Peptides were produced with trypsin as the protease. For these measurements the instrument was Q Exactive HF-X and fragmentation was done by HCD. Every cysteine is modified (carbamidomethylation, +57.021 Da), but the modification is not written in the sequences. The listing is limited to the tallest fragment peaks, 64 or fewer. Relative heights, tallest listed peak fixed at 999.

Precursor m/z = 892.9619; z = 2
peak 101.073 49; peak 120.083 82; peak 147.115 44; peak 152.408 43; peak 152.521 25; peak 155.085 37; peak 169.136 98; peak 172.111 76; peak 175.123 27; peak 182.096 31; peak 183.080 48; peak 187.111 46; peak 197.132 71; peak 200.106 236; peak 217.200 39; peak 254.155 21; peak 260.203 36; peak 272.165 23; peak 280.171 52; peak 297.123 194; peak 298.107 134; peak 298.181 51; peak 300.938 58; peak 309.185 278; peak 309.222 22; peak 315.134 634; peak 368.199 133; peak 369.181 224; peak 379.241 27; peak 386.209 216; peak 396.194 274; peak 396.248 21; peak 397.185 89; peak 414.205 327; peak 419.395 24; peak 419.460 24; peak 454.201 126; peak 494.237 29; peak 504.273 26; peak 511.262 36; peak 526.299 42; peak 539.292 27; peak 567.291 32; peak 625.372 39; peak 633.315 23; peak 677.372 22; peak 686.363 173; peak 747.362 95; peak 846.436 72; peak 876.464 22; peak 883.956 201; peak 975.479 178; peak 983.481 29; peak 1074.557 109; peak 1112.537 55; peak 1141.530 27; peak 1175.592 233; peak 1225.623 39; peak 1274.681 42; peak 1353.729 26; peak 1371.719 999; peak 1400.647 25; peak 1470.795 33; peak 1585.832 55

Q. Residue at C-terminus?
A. Lysine (K).

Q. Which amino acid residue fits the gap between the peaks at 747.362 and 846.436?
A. Taking the difference yields 99.074, in agreement with valine (V), residue mass 99.068.

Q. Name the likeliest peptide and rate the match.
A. QADVPVTVEVNEDEIK
Confidence in the match: secure

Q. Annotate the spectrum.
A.
147.115,y1
260.203,y2
504.273,y4
633.315,y5
747.362,y6
846.436,y7
975.479,y8
1074.557,y9
1175.592,y10
1371.719,y12
686.363,y12 2+
1470.795,y13
1585.832,y14
200.106,b2
315.134,b3
414.205,b4
511.262,b5
182.096,b2-H2O
183.080,b2-NH3
297.123,b3-H2O
298.107,b3-NH3
396.194,b4-H2O
494.237,b5-NH3
101.073,a1
172.111,a2
386.209,a4
883.956,precursor-H2O 2+
169.136,VP-CO internal
197.132,VP internal
280.171,PVT-H2O internal
298.181,PVT internal
526.299,PVTVE internal

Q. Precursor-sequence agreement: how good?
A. Referenced to the computed m/z of 892.9493, the error is +14.2 ppm.

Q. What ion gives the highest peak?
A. The peak at m/z 1371.719 comes from y12, that is, the last 12 residues (PVTVEVNEDEIK), charge 1+.

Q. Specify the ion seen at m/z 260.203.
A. The peak at m/z 260.203 is assigned to y2, which represents the last 2 residues (IK), charge 1+.

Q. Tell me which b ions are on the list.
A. b2, b3, b4 and b5.